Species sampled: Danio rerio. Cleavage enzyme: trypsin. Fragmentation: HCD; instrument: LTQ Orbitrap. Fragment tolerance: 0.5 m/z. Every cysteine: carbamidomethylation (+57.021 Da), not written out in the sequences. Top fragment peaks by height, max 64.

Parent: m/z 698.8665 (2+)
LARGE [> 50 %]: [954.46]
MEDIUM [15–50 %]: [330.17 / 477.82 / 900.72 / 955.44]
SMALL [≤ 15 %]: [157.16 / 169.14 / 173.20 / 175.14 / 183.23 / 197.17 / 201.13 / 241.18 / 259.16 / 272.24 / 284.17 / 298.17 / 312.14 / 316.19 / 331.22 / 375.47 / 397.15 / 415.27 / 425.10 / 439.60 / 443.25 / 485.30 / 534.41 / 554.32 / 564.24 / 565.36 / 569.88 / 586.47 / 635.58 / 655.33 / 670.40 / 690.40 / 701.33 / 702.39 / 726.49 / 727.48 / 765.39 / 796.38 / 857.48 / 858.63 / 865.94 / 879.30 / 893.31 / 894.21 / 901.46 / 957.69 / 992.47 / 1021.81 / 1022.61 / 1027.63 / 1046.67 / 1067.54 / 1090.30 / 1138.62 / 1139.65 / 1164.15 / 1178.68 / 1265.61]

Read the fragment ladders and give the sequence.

Converting the precursor at m/z 698.8665 (2+) to neutral mass gives 1395.718 Da.

Take water plus a proton (19.018) as the start and read the y series from the C-terminus:
y1 175.14: +156.12 = R
y2 272.24: +97.10 = P
y(n) 554.32: +282.08 = a gap that this step does not resolve
y(n) 655.33: +101.01 = T
y(n) 726.49: +71.16 = A
y(n) 857.48: +130.99 = M
y(n) 954.46: +96.98 = P
y(n) 1067.54: +113.08 = L/I
y(n) 1138.62: +71.08 = A
Step from the final y ion to the whole peptide (MH+): 258.11 = a gap consistent with E + E

b fragments, read from the N-terminus, starting with one proton (1.007):
b2 259.16: +258.15 = a gap consistent with E + E
b3 330.17: +71.01 = A
b4 443.25: +113.08 = L/I
b(n) 900.72: +457.47 = a gap that this step does not resolve

Between the cleavages of b 900.72 and y 554.32, by the precursor mass: 57.31 = G
Between the cleavages of b 900.72 and y 272.24, by the precursor mass: 224.77 = a gap, perhaps K/Q + P

Sequence with mass gaps: [258.15 Da]ALPMATG[224.77 Da]PR. L = Leu or Ile.

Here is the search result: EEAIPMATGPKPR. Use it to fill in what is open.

- EE: calculated 258.085, observed 258.15
- PK: calculated 225.148, observed 224.77
The whole peptide comes to 1395.718 Da, against 1395.718 measured.

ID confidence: very high
Peak identities: y1 (175.14) | y2 (272.24) | y5 (554.32) | y6 (655.33) | y7 (726.49) | y8 (857.48) | y9 (954.46) | y9²⁺ (477.82) | y10 (1067.54) | y10²⁺ (534.41) | y11 (1138.62) | y11²⁺ (569.88) | b2 (259.16) | b3 (330.17) | b4 (443.25) | b9 (900.72) | y1-H2O (157.16) | b2-H2O (241.18) | b3-H2O (312.14) | b4-H2O (425.10) | a4 (415.27) | y8 13C (858.63) | y9 13C (955.44) | y11 13C (1139.65)